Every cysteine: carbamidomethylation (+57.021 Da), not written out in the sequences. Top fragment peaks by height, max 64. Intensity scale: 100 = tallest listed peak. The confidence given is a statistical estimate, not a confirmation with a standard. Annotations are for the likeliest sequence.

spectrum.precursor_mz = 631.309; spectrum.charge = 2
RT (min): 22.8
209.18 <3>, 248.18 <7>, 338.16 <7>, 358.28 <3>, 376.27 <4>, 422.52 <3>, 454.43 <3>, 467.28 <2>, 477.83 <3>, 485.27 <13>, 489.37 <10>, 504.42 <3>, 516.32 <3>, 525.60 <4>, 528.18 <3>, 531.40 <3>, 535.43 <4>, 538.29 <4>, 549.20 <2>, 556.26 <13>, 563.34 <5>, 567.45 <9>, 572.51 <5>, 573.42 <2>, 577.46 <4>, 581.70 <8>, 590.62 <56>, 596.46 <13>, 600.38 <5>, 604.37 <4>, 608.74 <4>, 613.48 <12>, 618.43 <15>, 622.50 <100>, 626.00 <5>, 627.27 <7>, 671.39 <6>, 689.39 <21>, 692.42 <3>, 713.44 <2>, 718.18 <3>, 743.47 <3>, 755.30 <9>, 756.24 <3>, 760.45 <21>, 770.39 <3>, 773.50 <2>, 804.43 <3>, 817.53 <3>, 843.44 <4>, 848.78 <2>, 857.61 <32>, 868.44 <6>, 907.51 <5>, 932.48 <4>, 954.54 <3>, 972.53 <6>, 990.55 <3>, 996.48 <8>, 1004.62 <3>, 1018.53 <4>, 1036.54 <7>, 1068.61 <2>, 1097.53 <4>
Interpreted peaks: y2 (248.18) | y3 (376.27) | y4 (489.37) | y5 (618.43) | y6 (689.39) | y7 (760.45) | y8 (907.51) | y9 (1036.54) | y10^2 (567.45) | y3-18 (358.28) | y5-18 (600.38) | y6-18 (671.39) | y7-17 (743.47) | y9-18 (1018.53) | b2-17 (209.18) | b3-17 (338.16) | b4-17 (485.27) | b5-17 (556.26) | b6-17 (627.27) | b7-18 (755.30) | b8-18 (868.44) | b9-18 (996.48) | b10-18 (1097.53) | precursor-18^2 (622.50)
Candidate sequences:
#1 QPEM(ox)AAELQTK - secure
Formula: C52H88N14O20S | Calculated monoisotopic mass: 1260.6020 Da | Explained intensity: 55% | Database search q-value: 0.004 | Precursor neutral mass: 1260.603 Da

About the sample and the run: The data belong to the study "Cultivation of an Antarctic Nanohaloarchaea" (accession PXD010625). The protease used was trypsin. Spectrometer: Orbitrap Fusion Lumos. Fragment masses are of low resolution, good to about 0.5 m/z.